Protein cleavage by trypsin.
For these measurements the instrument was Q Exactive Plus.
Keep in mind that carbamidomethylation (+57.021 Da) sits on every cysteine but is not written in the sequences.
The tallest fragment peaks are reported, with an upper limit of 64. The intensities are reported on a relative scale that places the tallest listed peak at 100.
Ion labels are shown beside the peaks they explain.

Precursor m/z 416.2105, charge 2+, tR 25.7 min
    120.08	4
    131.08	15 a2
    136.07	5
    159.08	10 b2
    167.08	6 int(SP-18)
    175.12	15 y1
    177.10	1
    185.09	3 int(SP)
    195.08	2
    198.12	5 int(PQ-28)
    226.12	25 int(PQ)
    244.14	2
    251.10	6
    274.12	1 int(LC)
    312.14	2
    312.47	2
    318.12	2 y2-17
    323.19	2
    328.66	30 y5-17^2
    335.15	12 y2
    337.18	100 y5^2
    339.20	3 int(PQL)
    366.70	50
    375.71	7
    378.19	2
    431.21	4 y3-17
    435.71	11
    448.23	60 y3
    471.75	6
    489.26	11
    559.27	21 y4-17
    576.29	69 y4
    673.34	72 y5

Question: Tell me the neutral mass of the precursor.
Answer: The expression (m/z − 1.00728) × 2 evaluates to 830.406 Da.

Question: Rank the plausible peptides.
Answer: ASPQLCR
Match confidence: very strong

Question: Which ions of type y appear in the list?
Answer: y1, y2, y3, y4 and y5.